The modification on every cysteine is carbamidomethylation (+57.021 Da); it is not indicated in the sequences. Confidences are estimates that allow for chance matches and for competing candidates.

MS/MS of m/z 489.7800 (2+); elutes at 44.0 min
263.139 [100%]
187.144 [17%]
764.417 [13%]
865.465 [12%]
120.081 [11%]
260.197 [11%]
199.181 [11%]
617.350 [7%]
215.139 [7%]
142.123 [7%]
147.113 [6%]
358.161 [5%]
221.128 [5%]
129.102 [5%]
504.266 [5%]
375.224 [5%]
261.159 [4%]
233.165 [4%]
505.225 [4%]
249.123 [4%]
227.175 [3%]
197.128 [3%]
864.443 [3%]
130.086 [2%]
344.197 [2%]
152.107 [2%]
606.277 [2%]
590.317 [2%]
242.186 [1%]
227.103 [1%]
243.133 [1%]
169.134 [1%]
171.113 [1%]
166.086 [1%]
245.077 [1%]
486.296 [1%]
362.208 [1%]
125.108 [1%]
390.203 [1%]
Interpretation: ITFLEDLK [99%]
Modifications: none
Elemental formula: C46H75N9O14
Monoisotopic mass: 977.5433 Da
Precursor mass error: +2.1 ppm
Intensity explained: 42%
Bonds covered: 7 of 7
Source protein: Complement component 1 Q subcomponent-binding protein, mitochondrial (C1QBP, Q07021)
Protein positions: 269-276
Neutral mass: 977.545 Da
Residues the ladder does not order: none
Labelled peaks: 120.081: F immonium, 129.102: y1-H2O, 130.086: y1-NH3, 147.113: y1, 187.144: a2, 197.128: b2-H2O, 215.139: b2, 242.186: y2-H2O, 260.197: y2, 344.197: b3-H2O, 358.161: internal LED, 362.208: b3, 375.224: y3, 390.203: internal FLE, 504.266: y4, 617.350: y5, 764.417: y6, 865.465: y7

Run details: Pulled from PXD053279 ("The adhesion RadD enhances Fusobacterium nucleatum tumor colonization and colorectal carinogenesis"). Organism: Homo sapiens. Recorded for this sample: strain: HCT116 (prey membrane proteins); material: streptavidin pull-down eluate; genotype: wild type F. nucleatum bait; treatment: bait: biotinylated F. nucleatum membrane proteins. Proteins were proteolysed with trypsin. Instrument used: Q Exactive HF. Fragmentation used: HCD.